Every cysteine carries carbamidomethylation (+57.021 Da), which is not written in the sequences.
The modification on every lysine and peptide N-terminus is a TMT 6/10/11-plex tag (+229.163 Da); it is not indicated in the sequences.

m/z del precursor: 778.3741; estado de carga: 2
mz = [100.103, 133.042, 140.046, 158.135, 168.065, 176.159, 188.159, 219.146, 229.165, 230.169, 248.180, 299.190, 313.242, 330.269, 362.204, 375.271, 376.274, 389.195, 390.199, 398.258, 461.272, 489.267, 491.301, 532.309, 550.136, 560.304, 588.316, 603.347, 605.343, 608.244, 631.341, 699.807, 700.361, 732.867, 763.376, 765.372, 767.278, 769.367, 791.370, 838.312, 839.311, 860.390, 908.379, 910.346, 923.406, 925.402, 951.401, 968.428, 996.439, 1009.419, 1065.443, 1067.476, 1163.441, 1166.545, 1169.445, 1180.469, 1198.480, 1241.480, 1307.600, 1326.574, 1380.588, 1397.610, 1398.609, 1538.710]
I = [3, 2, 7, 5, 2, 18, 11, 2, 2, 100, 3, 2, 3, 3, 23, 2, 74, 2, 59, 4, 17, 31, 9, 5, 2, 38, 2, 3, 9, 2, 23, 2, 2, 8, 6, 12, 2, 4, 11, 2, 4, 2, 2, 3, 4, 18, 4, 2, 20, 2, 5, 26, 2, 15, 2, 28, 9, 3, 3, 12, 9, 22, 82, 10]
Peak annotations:
133.04	C(cam) immonium
230.17	whole tag
362.20	a1
376.27	y1
390.20	b1
461.27	a2
489.27	b2
491.30	y2
532.31	a3
550.14	internal CCND
560.30	b3
588.32	y3-NH3
603.35	a4
605.34	y3
631.34	b4
763.38	a5
765.37	y4
769.37	p-H2O²⁺
791.37	b5
908.38	y5-NH3
923.41	a6
925.40	y5
951.40	b6
996.44	y6
1065.44	b7
1067.48	y7
1163.44	b8-NH3
1166.55	y8
1180.47	b8
Shortlist:
1) CVAACCNDK | firm, 99%
Formula: C56[13C]8H108N16[15N]2O20S3 | Theoretical neutral mass: 1554.7359 Da | Error: -1.4 ppm | Backbone bonds with an ion: 8 of 8 | Neutral mass: 1554.734 Da | Residues whose order the peaks leave open: none

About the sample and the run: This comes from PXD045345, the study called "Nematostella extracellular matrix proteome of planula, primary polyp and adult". Taxonomy: Nematostella vectensis. Conditions of this sample: material: decellularized mesoglea (extracellular matrix). Protease for the digest: trypsin. Instrument of acquisition: Q Exactive.